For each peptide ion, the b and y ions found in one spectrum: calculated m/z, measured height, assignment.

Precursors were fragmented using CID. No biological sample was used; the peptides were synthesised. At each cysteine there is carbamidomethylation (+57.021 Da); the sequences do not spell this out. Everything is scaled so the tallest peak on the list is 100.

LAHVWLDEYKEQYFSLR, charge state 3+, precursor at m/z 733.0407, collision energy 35
261.655 5 y4^2
288.203 1 y2
304.171 5 b5^2
322.187 14 b3
343.187 2 y5^2
375.235 8 y3
418.227 1 b7^2
421.256 14 b4
471.738 4 y7^2
482.748 1 b8^2
522.303 12 y4
535.785 10 y8^2
564.280 2 b9^2
607.335 8 b5
617.317 29 y9^2
628.327 7 b10^2
681.838 17 y10^2
685.367 16 y5
692.848 8 b11^2
720.419 12 b6
739.352 1 y11^2
756.878 6 b12^2
795.894 24 y12^2
813.425 12 y6
835.446 12 b7
838.409 4 b13^2
888.933 100 y13^2
911.944 4 b14^2
938.467 58 y14^2
942.468 24 y7
955.460 2 b15^2
964.489 16 b8
1006.997 13 y15^2
1012.002 2 b16^2
1070.563 4 y8
1127.552 8 b9
1233.626 2 y9
1255.647 2 b10

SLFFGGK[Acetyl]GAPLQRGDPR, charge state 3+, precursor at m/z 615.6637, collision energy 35
201.123 2 b2
272.172 42 y2
348.192 6 b3
469.762 12 y8^2
495.260 3 b4
502.764 2 b10^2
505.281 3 y9^2
533.791 10 y10^2
552.282 2 b5
559.306 2 b11^2
609.303 3 b6
647.355 4 y12^2
675.865 18 y13^2
701.385 2 b13^2
749.400 28 y14^2
779.409 6 b7
787.410 100 b15^2
822.934 19 y15^2
836.430 1 b8
907.467 9 b9

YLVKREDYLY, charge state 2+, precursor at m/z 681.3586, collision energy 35
277.155 24 b2
295.165 6 y2
330.713 2 b5^2
376.223 4 b3
429.703 2 y6^2
452.748 22 b7^2
458.229 2 y3
493.751 1 y7^2
534.280 15 b8^2
543.285 17 y8^2
573.255 2 y4
590.822 100 b9^2
599.827 19 y9^2
660.419 5 b5
789.462 5 b6
858.399 10 y6
904.489 72 b7
986.494 13 y7
1067.552 13 b8
1085.563 14 y8
1180.636 6 b9